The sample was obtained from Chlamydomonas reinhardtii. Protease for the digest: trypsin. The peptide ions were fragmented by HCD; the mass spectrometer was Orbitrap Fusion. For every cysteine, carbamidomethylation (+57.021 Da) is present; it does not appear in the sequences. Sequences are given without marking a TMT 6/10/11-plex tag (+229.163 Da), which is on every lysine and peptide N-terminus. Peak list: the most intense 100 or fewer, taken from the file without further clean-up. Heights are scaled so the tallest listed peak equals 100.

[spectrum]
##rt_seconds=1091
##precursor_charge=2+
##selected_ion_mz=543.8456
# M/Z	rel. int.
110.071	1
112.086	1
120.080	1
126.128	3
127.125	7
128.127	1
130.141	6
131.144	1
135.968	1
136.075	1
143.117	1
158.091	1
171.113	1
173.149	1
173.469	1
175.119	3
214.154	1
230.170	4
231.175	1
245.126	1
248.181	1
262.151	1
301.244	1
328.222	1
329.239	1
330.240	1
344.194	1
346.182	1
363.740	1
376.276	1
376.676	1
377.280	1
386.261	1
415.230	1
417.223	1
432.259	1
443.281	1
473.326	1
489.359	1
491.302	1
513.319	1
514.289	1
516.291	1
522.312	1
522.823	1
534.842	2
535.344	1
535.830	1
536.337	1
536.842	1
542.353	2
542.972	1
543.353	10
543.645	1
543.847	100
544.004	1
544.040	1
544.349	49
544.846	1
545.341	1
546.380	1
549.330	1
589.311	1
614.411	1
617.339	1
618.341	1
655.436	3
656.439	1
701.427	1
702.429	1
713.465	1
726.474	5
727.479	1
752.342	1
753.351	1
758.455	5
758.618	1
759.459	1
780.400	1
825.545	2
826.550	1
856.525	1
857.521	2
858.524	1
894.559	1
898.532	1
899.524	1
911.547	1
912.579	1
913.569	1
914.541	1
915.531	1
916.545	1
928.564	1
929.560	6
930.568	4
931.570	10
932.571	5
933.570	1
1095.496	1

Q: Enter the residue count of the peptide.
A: A total of 9 residues.

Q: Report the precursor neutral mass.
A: It comes to 1085.677 Da, via (m/z − 1.00728) × 2.

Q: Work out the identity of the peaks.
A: 175.119 -> y1 +R; 262.151 -> y2 +S; 432.259 -> y4 +AV; 701.427 -> y7 +GVL; 758.455 -> y8 +G; 329.239 -> b1 +V; 386.261 -> b2 +G; 443.281 -> b3 +G; 655.436 -> b5 +VL; 726.474 -> b6 +A; 825.545 -> b7 +V; 912.579 -> b8 +S; 158.091 -> y1-NH3; 245.126 -> y2-NH3; 344.194 -> y3-NH3; 415.230 -> y4-NH3; 894.559 -> b8-H2O; 301.244 -> a1; 534.842 -> precursor-H2O^2+; 543.847 -> precursor^2+; 112.086 -> imm(R-NH3); 230.170 -> whole tag; 126.128 -> reporter ion; 127.125 -> reporter ion; 128.127 -> reporter ion; 130.141 -> reporter ion; 131.144 -> reporter ion; 231.175 -> whole tag M+1; 330.240 -> b1 M+1; 535.344 -> precursor-H2O^2+ M+1; 544.349 -> precursor^2+ M+1; 544.846 -> precursor^2+ M+2; 656.439 -> b5 M+1; 702.429 -> y7 M+1; 727.479 -> b6 M+1; 759.459 -> y8 M+1; 826.550 -> b7 M+1

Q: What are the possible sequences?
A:
1) VGGVLAVSR [confident]